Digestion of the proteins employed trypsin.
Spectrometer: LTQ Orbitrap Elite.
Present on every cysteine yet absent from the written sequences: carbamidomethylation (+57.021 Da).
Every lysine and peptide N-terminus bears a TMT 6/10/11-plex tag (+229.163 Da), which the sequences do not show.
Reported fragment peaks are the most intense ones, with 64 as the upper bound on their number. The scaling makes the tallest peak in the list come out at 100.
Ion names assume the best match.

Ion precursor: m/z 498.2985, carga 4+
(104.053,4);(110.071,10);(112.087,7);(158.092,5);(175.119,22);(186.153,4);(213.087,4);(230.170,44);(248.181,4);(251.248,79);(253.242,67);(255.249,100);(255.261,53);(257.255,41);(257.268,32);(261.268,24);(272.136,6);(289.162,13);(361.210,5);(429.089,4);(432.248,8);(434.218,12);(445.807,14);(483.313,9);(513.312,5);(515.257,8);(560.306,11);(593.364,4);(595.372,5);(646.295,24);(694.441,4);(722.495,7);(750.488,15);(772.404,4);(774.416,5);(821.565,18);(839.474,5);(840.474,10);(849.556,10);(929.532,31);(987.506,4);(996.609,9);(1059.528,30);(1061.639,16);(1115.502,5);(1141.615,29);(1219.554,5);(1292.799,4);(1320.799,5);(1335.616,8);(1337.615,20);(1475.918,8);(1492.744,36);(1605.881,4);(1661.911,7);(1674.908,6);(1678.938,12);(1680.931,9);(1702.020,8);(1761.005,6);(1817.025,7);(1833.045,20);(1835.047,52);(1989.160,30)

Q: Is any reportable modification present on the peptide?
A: No modification to report.

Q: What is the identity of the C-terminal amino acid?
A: Residue: arginine (R).

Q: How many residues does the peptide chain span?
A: Residue count: 11.

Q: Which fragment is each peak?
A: 112.087 -> imm(R-17), 158.092 -> y1-17, 175.119 -> y1, 230.170 -> cleaved tag, 272.136 -> y2-17, 289.162 -> y2, 515.257 -> y4, 722.495 -> a2, 750.488 -> b2, 821.565 -> a3, 849.556 -> b3, 929.532 -> y6, 1061.639 -> b5, 1141.615 -> y8, 1475.918 -> b7, 1702.020 -> b9

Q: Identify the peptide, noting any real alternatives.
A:
1. YKVPDGKPENR | almost certain, 99%